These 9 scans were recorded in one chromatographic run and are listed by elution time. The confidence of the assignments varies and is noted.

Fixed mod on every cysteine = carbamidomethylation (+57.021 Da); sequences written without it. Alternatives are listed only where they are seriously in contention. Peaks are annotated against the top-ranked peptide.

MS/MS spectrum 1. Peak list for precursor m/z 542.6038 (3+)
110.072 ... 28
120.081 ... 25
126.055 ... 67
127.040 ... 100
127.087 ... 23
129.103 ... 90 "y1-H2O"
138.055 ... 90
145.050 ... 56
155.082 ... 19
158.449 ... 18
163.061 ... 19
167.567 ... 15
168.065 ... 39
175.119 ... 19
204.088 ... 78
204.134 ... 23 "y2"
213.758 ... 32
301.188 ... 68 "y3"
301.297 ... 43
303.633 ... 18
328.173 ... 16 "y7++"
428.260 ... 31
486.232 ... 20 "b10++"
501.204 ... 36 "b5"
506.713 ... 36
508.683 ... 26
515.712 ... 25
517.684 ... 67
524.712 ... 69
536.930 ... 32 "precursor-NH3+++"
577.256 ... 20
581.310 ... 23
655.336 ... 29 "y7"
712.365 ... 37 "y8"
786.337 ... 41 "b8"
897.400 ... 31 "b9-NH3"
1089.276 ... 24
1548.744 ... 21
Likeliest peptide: GDRGDVGEKGPEGAPGK
Assignment confidence: strong
Lower-ranked matches: none close
Cleavages seen: 6 of 16
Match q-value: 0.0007
Organism: Homo sapiens
Order not fixed by the main ion series: G1-D5, V6-E8, P11-A14, G16-K17

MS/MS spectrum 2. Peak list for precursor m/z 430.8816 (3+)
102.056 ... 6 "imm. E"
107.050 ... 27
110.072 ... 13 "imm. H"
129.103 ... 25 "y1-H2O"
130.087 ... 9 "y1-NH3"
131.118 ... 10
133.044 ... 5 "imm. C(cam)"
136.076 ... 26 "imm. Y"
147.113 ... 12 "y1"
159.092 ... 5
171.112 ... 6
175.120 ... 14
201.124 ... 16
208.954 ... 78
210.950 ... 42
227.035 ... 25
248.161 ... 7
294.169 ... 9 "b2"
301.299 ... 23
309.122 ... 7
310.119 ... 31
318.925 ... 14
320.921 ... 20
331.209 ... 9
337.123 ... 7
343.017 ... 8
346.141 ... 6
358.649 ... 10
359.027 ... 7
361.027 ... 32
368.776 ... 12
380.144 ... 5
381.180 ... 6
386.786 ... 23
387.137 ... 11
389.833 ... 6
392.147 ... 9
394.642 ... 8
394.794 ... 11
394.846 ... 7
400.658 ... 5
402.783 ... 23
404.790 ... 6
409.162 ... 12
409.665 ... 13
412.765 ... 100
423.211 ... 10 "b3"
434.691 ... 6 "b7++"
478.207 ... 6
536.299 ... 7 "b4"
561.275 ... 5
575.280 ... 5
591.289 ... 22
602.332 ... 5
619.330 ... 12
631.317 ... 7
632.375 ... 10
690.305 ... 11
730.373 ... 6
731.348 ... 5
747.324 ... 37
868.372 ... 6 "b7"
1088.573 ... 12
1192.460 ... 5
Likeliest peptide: RHELCGDYIK
Assignment confidence: moderate
Lower-ranked matches: none close

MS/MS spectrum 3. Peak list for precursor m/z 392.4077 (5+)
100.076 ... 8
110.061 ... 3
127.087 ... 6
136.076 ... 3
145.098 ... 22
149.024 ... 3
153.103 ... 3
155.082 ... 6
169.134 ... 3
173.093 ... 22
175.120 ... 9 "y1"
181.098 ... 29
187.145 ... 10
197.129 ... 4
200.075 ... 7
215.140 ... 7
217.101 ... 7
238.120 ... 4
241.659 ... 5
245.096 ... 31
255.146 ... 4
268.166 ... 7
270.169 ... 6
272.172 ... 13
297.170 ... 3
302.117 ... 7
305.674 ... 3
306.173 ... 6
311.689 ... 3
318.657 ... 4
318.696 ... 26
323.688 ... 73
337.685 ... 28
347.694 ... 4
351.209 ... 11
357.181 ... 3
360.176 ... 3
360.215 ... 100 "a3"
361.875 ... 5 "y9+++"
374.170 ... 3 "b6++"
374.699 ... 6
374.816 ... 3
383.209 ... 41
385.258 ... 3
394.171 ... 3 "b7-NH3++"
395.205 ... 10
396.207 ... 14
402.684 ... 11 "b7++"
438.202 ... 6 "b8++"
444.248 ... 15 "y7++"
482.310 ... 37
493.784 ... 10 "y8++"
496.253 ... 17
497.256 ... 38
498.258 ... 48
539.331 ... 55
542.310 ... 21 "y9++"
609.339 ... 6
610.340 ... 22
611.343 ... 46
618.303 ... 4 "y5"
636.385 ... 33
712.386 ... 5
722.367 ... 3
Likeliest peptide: LHHACQGAPVLRPSVCR
Assignment confidence: strong
Lower-ranked matches: none close
Cleavages seen: 7 of 16
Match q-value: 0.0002
Organism: Homo sapiens
Order not fixed by the main ion series: L1-Q6, L11-R12, P13-C16
Probably mixed in: M(+15.99)PGPLPR, charge 2, m/z 392.22; its peaks: b2 245.096; y2 272.172; b3 302.117; y3 385.258; y4 482.310; y5 539.331; y6 636.385

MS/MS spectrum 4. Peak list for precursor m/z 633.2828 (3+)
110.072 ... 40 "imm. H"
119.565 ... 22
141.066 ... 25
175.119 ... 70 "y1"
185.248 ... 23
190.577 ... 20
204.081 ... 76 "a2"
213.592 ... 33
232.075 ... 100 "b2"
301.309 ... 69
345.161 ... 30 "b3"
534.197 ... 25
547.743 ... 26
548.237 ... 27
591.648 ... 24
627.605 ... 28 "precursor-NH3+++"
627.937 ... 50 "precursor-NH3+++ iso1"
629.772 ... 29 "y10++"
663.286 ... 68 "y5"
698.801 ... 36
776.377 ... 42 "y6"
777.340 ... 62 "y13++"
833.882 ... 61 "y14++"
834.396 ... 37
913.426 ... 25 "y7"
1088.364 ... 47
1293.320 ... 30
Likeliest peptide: CALGTHGCQHICVNDR
Assignment confidence: strong
Lower-ranked matches: none close
Cleavages seen: 7 of 15
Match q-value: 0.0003
Organism: Homo sapiens
Order not fixed by the main ion series: C1-A2, G4-H6, G7-Q9, C12-D15

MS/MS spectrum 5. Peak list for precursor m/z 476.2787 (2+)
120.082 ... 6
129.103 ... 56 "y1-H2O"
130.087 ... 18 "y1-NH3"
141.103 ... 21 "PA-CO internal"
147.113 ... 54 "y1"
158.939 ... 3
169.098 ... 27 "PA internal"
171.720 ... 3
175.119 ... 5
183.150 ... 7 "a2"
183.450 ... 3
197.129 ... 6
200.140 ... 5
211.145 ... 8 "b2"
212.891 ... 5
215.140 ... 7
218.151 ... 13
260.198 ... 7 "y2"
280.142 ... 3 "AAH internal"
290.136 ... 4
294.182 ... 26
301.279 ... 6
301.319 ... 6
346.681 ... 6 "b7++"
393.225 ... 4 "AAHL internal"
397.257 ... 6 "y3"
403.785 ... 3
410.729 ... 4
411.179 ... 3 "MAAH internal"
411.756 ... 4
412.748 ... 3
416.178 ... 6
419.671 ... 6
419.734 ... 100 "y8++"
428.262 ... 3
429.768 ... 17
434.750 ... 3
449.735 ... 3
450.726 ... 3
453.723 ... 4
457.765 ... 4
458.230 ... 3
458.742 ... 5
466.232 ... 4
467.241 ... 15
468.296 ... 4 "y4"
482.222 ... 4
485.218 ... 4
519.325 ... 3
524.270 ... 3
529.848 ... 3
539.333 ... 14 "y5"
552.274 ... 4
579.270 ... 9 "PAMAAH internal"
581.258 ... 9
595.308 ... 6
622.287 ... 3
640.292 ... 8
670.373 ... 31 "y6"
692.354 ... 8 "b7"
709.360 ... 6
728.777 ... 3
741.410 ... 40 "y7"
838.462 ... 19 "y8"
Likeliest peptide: IPAMAAHLK
Assignment confidence: very strong
Lower-ranked matches: none close
Cleavages seen: 8 of 8
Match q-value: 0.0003
Organism: Homo sapiens
Order not fixed by the main ion series: none

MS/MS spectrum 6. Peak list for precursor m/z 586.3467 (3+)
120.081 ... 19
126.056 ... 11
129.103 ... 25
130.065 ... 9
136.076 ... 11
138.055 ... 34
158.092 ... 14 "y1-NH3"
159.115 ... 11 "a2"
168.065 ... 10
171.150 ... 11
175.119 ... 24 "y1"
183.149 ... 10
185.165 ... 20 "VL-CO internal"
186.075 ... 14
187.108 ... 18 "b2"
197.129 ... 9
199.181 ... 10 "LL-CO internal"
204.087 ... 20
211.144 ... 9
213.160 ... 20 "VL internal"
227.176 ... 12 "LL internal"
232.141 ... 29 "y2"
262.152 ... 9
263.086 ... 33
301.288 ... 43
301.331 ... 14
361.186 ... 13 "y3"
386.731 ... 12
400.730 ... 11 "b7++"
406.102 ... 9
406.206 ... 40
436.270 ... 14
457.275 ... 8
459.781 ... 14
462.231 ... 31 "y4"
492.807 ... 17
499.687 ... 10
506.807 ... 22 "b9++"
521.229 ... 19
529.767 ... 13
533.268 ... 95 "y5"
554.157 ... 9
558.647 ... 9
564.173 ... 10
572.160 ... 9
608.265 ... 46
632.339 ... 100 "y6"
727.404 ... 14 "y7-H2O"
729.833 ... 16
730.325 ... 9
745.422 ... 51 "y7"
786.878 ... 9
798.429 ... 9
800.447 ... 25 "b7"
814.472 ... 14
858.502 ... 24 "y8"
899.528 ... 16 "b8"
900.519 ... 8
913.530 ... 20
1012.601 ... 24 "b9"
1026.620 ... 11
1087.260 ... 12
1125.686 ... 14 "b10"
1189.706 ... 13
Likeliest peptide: VSKEKEVVLLVATEGR
Assignment confidence: very strong
Lower-ranked matches: none close
Cleavages seen: 10 of 15
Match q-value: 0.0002
Organism: Homo sapiens
Order not fixed by the main ion series: V1-S2, K3-V7

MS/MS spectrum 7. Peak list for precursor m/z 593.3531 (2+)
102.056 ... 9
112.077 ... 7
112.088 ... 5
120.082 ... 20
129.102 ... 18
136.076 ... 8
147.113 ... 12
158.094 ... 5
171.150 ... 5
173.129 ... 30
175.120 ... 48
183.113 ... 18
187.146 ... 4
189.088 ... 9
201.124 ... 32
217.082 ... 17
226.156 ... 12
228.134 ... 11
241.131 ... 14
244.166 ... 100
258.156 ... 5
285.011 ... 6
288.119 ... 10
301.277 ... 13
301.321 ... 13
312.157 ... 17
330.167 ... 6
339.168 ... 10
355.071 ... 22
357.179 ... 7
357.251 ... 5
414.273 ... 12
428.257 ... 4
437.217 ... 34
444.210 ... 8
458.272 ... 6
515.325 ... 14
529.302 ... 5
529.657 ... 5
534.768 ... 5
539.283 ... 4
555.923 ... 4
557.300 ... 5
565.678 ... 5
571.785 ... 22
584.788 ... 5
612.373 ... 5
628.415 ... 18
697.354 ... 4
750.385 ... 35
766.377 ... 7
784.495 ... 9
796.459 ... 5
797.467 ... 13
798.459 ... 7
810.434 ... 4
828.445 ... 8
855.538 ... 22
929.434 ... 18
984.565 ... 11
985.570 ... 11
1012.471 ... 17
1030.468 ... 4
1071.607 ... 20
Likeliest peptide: no peptide assigned

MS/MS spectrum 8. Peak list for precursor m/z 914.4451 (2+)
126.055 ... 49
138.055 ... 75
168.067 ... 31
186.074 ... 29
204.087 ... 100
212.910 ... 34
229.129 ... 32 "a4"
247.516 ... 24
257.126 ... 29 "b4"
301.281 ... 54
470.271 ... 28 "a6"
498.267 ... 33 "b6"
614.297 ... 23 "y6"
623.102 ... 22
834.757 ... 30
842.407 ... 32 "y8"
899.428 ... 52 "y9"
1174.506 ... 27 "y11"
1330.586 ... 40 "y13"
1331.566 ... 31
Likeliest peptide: AGGAQLGVM(+15.99)QGPMGPMGPR
Assignment confidence: strong
Lower-ranked matches: none close
Cleavages seen: 6 of 18
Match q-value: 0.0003
Organism: Homo sapiens
Order not fixed by the main ion series: A1-A4, Q5-L6, G7-V8, M9-Q10, P12-M13, G14-R19

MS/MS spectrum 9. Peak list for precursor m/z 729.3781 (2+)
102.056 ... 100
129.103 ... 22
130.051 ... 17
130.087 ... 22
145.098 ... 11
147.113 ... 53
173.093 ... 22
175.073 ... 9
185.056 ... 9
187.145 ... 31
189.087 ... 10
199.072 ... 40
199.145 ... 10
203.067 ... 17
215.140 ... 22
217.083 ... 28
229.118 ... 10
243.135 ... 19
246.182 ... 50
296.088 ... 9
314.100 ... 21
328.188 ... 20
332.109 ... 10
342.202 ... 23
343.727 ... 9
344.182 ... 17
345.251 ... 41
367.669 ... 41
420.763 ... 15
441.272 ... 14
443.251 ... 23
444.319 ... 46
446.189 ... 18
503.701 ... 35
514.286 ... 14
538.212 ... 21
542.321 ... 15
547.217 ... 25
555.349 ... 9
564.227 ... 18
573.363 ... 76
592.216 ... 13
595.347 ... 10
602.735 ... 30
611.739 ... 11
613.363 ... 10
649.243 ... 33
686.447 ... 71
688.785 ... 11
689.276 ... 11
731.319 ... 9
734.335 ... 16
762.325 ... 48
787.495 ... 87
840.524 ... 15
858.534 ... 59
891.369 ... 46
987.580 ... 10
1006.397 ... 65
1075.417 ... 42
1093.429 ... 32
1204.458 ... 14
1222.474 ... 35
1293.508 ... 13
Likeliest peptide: unidentified

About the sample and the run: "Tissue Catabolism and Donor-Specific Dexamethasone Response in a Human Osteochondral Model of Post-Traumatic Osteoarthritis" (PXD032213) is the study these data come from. The biological material was derived from Homo sapiens. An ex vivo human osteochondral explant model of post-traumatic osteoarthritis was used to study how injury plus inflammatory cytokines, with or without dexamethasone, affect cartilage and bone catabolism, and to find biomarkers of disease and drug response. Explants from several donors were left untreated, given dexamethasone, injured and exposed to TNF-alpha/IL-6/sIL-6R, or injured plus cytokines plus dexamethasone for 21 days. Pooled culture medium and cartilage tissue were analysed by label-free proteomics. Conditions of this sample: material: articular cartilage; clinical group: normal (Collins grade 0-1); treatment: no treatment; time: 21 days culture; medium: low-glucose phenol red-free DMEM. Cleaved with trypsin. Instrument: Q Exactive HF-X (fragmentation by HCD).